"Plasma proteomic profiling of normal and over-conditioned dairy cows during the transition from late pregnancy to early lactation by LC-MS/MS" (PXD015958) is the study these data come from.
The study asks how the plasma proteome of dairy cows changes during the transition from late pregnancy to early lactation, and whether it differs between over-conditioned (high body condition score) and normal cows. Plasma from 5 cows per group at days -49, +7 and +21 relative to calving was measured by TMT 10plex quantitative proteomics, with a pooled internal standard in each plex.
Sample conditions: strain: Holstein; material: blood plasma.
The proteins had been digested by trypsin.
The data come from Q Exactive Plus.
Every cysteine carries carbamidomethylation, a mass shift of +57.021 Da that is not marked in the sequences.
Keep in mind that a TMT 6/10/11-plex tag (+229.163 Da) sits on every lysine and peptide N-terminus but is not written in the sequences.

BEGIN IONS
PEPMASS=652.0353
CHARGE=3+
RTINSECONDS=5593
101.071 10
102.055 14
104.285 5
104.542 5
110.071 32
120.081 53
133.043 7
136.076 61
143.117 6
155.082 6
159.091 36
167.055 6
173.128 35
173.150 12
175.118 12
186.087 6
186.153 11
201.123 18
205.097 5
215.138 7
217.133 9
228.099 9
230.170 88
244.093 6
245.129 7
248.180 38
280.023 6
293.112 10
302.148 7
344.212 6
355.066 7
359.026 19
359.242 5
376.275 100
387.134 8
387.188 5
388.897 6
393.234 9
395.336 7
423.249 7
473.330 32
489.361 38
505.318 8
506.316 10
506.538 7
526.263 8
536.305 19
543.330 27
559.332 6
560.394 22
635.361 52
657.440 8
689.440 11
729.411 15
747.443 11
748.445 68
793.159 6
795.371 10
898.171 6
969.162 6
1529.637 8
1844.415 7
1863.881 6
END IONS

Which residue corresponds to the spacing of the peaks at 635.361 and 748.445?
The observed gap, 113.084, agrees with the residue mass of leucine or isoleucine (L/I), 113.084.

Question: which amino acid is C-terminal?
That is lysine (K).

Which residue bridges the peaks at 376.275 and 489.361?
Observed difference: 113.086. Matching residue: leucine or isoleucine (L/I). Residue mass: 113.084.

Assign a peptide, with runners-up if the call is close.
YIELPFGSEEALK (secure)

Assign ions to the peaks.
376.28 y1 | 230.17 whole tag | 748.45 b4 | 136.08 Y immonium | 120.08 F immonium | 635.36 b3 | 489.36 y2 | 560.39 y3 | 102.06 E immonium | 689.44 y4 | 506.32 b2 | 393.23 b1 | 302.15 int. PFG